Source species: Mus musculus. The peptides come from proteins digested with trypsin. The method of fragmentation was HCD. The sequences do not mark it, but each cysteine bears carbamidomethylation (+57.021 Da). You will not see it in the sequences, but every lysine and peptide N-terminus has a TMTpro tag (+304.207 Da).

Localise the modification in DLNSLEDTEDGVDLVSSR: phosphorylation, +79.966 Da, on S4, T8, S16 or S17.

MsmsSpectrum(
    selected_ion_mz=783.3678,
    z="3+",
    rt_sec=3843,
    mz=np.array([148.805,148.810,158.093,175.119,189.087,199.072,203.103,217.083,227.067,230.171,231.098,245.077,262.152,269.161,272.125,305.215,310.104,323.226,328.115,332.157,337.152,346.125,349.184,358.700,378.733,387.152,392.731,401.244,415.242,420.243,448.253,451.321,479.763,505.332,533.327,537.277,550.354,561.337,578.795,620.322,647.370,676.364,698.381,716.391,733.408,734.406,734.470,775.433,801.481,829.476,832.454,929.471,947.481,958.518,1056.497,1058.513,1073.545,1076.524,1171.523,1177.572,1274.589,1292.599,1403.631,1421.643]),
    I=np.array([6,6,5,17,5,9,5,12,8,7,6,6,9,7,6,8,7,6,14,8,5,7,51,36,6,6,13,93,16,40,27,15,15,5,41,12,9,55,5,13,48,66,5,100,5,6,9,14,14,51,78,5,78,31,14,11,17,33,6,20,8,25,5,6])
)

Site = S4; peptide = DLNS[+79.9663]LEDTEDGVDLVSSR. Looking at b6 at 1056.497, y11 at 1177.572 and y12 at 1292.599, the match is with S4, not with T8. Judged by y6 at 676.364, y8 at 832.454 and y9 at 947.481, the fit is to S4 and not to S16. The ions y6 at 676.364, y8 at 832.454 and y9 at 947.481 fit S4 and not S17.

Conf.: 99%
Annotated peaks: y1 175.119, y2 262.152, y3 349.184, y4 448.253, y5 561.337, y6 676.364, y7 775.433, y8 832.454, y9 947.481, y10 1076.524, y11 1177.572, y12 1292.599, y13 1421.643, b1 420.243, b2 533.327, b3 647.370, b6 1056.497, b7 1171.523, y1-NH3 158.093, y3-NH3 332.157, y9-H2O 929.471, y10-H2O 1058.513, y12-H2O 1274.589, y13-H2O 1403.631, b4-H3PO4 716.391, b5-H3PO4 829.476, b6-H3PO4 958.518, b7-H3PO4 1073.545, a2 505.332, internal DT-CO 189.087, internal DT-H2O 199.072, internal TE-CO 203.103, internal DT 217.083, internal ED-H2O 227.067, internal TE 231.098, internal ED 245.077, internal DGV 272.125, internal EDT-H2O 328.115, internal EDT 346.125, internal DGVD 387.152, tag ion 305.215